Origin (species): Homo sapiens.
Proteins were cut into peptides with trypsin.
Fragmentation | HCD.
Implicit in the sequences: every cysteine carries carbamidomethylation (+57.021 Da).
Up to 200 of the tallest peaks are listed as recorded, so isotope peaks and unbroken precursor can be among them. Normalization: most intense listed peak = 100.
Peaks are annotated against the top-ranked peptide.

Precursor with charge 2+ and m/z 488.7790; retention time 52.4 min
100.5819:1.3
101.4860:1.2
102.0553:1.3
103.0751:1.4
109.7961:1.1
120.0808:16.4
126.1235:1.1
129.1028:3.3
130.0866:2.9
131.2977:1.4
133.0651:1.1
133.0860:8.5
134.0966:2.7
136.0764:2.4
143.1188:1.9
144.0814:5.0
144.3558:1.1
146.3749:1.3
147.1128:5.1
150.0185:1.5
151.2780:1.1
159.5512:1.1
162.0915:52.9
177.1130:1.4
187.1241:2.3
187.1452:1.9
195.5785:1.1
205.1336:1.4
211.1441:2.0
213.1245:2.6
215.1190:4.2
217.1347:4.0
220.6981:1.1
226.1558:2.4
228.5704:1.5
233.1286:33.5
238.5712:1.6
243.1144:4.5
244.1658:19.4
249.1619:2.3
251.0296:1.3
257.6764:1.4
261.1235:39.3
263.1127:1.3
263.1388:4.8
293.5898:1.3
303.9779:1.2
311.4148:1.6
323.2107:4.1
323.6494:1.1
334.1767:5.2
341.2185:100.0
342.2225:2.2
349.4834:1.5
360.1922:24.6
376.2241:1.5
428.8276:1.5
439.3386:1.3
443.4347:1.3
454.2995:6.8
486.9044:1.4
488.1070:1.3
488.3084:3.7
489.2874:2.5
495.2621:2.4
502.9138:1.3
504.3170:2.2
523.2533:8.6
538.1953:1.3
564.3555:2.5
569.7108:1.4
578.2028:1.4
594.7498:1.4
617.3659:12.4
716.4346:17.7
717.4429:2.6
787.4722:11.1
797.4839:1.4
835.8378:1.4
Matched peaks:
147.1128  y1+
244.1658  y2+
341.2185  y3+
454.2995  y4+
617.3659  y5+
716.4346  y6+
787.4722  y7+
261.1235  b2+
360.1922  b3+
523.2533  b4+
129.1028  y1-H2O+
130.0866  y1-NH3+
226.1558  y2-H2O+
323.2107  y3-H2O+
243.1144  b2-H2O+
162.0915  a1+
233.1286  a2+
495.2621  a4+
211.1441  int LP
263.1388  int VY
334.1767  int AVY
376.2241  int VYL
120.0808  Imm-F
136.0764  Imm-Y
342.2225  y3+ M+1
717.4429  y6+ M+1
Peptide matches:
#1 (ac)-FAVYLPPK [0.99]
PTMs: acetylation on the N-terminus | Elemental formula: C50H73N9O11 | Precursor mass error: +0.5 ppm | Observed mass: 975.543 Da | Stretches of unproven order: none